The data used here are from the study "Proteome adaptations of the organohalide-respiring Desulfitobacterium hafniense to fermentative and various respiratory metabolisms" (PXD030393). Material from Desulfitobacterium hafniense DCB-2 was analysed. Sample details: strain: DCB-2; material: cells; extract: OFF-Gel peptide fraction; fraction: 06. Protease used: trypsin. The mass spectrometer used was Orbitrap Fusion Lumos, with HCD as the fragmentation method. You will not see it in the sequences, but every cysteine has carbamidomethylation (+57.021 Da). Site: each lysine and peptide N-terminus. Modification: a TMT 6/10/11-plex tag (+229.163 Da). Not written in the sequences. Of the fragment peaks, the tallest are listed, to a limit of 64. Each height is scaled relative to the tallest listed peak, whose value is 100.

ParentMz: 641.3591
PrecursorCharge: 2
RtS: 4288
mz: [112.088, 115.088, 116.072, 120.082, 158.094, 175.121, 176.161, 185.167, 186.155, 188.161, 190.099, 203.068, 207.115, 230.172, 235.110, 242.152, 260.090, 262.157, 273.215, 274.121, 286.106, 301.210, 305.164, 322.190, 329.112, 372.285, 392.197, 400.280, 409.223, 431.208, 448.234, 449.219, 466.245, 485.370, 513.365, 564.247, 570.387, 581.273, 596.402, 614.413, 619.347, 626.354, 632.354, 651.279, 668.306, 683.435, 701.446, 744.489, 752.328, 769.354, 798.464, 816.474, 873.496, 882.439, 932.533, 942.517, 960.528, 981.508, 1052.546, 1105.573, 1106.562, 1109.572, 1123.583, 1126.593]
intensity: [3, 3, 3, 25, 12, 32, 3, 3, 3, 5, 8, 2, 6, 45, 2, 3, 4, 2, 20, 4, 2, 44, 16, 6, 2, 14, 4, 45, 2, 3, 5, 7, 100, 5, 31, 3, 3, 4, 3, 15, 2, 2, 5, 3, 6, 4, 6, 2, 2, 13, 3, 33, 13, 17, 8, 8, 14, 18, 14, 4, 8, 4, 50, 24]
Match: AVITSDGSFR
Confidence: 99%
PTMs: only the fixed ones; Molecular formula: C53[13C]4H93N14[15N]O18; Error: +8.5 ppm; Bonds covered: 9 of 9; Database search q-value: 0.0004; Source protein: Acetyl-coenzyme A synthetase (acsA, B8FTY5); Precursor neutral mass: 1280.704 Da
Annotation: immonium R-NH3 = 112.088, immonium F = 120.082, y1-NH3 = 158.094, y1 = 175.121, internal-SD = 203.068, internal-SF-CO = 207.115, cleaved tag = 230.172, internal-SF = 235.110, internal-SDG = 260.090, a1 = 273.215, b1 = 301.210, y2-NH3 = 305.164, y2 = 322.190, a2 = 372.285, y3-NH3 = 392.197, b2 = 400.280, y3 = 409.223, y4-H2O = 448.234, y4-NH3 = 449.219, y4 = 466.245, a3 = 485.370, b3 = 513.365, y5-NH3 = 564.247, y5 = 581.273, b4-H2O = 596.402, b4 = 614.413, precursor-H2O^2+ = 632.354, y6-NH3 = 651.279, y6 = 668.306, b5-H2O = 683.435, b5 = 701.446, y7-NH3 = 752.328, y7 = 769.354, b6-H2O = 798.464, b6 = 816.474, b7 = 873.496, y8 = 882.439, a8 = 932.533, b8-H2O = 942.517, b8 = 960.528, y9 = 981.508